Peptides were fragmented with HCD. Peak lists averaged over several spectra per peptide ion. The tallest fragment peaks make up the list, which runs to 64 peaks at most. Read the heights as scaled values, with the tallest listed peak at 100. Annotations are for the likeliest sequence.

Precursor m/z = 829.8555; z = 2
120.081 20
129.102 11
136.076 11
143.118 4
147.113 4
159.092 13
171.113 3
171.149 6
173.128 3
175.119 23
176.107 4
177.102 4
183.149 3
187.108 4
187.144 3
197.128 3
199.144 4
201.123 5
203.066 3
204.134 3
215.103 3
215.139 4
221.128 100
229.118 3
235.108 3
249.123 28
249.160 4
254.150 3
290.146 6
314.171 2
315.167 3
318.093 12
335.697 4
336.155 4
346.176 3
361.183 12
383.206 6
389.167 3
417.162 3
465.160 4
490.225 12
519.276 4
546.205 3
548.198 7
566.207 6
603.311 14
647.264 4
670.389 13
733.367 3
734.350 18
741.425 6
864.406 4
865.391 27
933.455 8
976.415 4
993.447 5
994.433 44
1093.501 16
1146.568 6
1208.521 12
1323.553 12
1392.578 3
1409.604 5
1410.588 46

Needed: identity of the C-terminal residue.
The residue is arginine (R).

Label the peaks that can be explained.
175.119 y_1, 290.146 y_2, 361.183 y_3, 490.225 y_4, 603.311 y_5, 734.350 y_6, 865.391 y_7, 994.433 y_8, 1093.501 y_9, 1208.521 y_10, 1323.553 y_11, 1410.588 y_12, 249.123 b_2, 336.155 b_3, 566.207 b_5, 976.415 y_8-18, 1392.578 y_12-18, 548.198 b_5-18, 647.264 b_6-18, 221.128 a_2, 187.108 internal DV-28, 201.123 internal VE-28, 203.066 internal SD, 215.103 internal DV, 229.118 internal VE, 235.108 internal FS, 314.171 internal LEA, 318.093 internal SDD, 417.162 internal SDDV, 465.160 internal FSDD, 120.081 imm F

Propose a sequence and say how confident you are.
TFSDDVEMMLEAN[+0.9840]R (secure)

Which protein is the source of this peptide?
Argininosuccinate synthase (argG, P0A6E4), residues 253 to 266.

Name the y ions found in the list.
y1, y2, y3, y4, y5, y6, y7, y8, y9, y10, y11 and y12.